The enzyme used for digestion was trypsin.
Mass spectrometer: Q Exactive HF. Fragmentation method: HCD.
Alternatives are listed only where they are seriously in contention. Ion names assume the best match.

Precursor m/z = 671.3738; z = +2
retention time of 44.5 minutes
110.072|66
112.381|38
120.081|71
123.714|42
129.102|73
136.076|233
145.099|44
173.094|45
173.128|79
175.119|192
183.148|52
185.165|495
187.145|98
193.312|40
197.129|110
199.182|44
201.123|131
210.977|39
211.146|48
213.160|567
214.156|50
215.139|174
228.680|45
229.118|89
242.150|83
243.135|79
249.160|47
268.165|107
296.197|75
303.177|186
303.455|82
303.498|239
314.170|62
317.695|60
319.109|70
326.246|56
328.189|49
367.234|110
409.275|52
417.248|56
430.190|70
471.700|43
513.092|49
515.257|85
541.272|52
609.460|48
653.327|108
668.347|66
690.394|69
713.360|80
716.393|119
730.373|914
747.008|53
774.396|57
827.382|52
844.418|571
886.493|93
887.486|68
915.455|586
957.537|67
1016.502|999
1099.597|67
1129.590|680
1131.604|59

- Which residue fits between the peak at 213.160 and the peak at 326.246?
  With a residue mass of 113.084, leucine or isoleucine (L/I) matches the gap of 113.086.

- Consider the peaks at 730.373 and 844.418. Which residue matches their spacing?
  A gap of 114.045 fits asparagine (N), residue mass 114.043.

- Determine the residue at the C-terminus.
  Arginine (R)

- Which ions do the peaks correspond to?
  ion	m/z
y9	1016.502
y6	730.373
y10	1129.590
y8	915.455
y7	844.418
b2	213.160
a2	185.165
y1	175.119
int(IT)	215.139
int(IT-H2O)	197.129
int(IT-CO)	187.145
int(EI)	243.135
b3	326.246
y3	417.248
int(TA)	173.094
int(TA-CO)	145.099

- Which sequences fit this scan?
  LVITANPSEIER (confidence 0.99)

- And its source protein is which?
  Eukaryotic translation initiation factor 4 gamma 2 (dNAT1, Q5KTT4), residues 104 to 115; number of other genes with the same peptide: 1.